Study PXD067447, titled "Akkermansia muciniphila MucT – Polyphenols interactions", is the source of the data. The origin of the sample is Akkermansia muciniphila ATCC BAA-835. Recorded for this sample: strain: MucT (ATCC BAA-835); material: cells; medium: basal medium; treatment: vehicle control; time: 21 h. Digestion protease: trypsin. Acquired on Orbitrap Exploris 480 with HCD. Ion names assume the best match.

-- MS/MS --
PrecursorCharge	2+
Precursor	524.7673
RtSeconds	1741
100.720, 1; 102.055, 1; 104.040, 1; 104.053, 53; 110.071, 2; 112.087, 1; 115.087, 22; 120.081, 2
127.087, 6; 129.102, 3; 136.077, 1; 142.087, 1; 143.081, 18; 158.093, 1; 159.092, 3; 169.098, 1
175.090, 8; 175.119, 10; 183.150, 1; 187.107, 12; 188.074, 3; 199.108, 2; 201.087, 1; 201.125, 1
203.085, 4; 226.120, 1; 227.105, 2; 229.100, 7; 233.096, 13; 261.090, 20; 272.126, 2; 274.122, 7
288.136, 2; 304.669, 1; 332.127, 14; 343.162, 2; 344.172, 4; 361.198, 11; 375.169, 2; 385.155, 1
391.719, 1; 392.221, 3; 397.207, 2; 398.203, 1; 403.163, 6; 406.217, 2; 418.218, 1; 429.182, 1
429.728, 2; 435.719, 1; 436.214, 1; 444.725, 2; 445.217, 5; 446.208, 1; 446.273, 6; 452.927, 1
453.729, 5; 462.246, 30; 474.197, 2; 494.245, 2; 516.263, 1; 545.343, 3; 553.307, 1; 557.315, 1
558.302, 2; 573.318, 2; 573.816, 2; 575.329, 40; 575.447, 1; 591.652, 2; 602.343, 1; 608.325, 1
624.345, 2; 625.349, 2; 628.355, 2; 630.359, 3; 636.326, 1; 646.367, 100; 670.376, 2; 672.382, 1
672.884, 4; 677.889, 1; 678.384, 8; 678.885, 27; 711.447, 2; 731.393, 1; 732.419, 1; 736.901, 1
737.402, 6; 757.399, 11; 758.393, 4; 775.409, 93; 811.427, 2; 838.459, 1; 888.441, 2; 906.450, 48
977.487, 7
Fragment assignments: y1 +R at 175.119, y2 +W at 361.198, y3 +T at 462.246, y4 +L at 575.329, y5 +A at 646.367, y6 +E at 775.409, y7 +M at 906.450, y7++ at 453.729, y8 +A at 977.487, b2 +AA at 143.081, b3 +M at 274.122, b4 +E at 403.163, b5 +A at 474.197, y1-NH3 at 158.093, y2-NH3 at 344.172, y3-NH3 at 445.217, y4-H2O at 557.315, y4-NH3 at 558.302, y5-H2O at 628.355, y6-H2O at 757.399, y7-H2O at 888.441, y7-H2O++ at 444.725, b4-H2O at 385.155, a2 at 115.087, a4 at 375.169, a5 at 446.208, int. AM-CO at 175.090, int. EA at 201.087, int. AM at 203.085, int. ME-CO at 233.096, int. ME at 261.090, int. TW at 288.136, int. AME at 332.127, immonium E at 102.055, immonium M at 104.053, immonium R-NH3 at 112.087, immonium W at 159.092
Potential peptides:
* AAMEALTWR (prob. 99%)
Molecular formula: C46H73N13O13S
Calculated mass: 1047.5172 Da
Mass error: +2.8 ppm
Share of listed intensity explained: 77%
Source protein: L-fuculokinase (fucK, B2UN37)
Protein positions: 368-376
Order taken from the database: none